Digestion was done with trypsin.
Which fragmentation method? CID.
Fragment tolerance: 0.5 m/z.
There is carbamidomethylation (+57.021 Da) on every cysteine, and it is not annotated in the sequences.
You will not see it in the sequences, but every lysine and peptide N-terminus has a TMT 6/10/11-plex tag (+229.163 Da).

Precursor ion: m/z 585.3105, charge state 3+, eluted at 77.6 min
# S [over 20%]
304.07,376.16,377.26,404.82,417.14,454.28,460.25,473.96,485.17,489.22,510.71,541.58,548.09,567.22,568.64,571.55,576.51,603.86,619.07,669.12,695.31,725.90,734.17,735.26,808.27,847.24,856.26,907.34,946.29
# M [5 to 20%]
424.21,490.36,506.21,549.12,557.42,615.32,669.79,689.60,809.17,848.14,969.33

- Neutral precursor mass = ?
  Using (m/z − 1.00728) × 3, the mass is 1752.910 Da.

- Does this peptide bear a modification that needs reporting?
  No modifications to list.

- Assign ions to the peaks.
  454.28 -> b6²⁺ | 734.17 -> y6 | 568.64 -> b8²⁺ | 603.86 -> y10²⁺ or b9²⁺ | 304.07 -> y2 | 548.09 -> y4 or b3 | 510.71 -> b7²⁺ | 847.24 -> y7 | 808.27 -> b5 | 695.31 -> b4 | 725.90 -> b11²⁺ | 907.34 -> b6 | 417.14 -> y3 | 669.12 -> b10²⁺ | 946.29 -> y8 | 619.07 -> y5 | 473.96 -> y8²⁺ | 735.26 -> y6 13C | 848.14 -> y7 13C | 424.21 -> y7²⁺ | 809.17 -> b5 13C

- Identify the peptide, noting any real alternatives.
  TGCFIVIDAMLER [high]